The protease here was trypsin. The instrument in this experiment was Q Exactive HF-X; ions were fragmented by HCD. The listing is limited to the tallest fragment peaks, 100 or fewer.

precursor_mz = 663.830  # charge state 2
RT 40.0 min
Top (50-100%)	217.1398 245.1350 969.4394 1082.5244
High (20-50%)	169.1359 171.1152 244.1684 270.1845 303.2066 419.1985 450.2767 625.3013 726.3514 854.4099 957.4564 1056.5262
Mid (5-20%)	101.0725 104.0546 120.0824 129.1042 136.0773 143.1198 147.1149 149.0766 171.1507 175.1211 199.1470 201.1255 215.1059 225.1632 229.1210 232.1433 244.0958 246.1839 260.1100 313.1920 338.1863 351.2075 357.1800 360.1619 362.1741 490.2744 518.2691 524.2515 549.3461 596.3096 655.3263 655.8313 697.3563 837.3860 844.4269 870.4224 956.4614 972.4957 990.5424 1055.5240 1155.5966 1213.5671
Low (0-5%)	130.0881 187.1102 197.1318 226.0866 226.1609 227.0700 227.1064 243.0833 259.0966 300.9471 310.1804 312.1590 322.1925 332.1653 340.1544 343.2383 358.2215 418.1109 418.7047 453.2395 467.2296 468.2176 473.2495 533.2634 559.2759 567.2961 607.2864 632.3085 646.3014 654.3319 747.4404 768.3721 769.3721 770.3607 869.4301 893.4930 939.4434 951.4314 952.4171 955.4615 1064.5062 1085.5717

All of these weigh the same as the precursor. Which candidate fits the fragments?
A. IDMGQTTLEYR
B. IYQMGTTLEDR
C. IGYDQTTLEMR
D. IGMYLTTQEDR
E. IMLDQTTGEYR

E fits best. The counts of b and y ions that match are 7 for A, 3 for B, 4 for C, 4 for D and 14 for E.

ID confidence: high, 99%
Assigned peaks: 217.1398 [a2]; 1082.5244 [y9]; 245.1350 [b2]; 969.4394 [y8]; 419.1985 [y7-NH3^2]; 726.3514 [y6]; 854.4099 [y7]; 625.3013 [y5]; 104.0546 [M immonium]; 338.1863 [y2]; 175.1211 [y1]; 524.2515 [y4]; 357.1800 [int. LDQ]; 101.0725 [Q immonium]; 244.0958 [int. DQ]; 1213.5671 [y10]; 229.1210 [int. LD]; 837.3860 [y7-NH3]; 201.1255 [int. LD-CO]; 136.0773 [Y immonium]; 360.1619 [int. MLD]; 418.7047 [y7-H2O^2]; 358.2215 [b3]; 607.2864 [y10^2]; 473.2495 [b4]; 951.4314 [y8-H2O]; 1064.5062 [y9-H2O]; 467.2296 [y3]; 952.4171 [y8-NH3]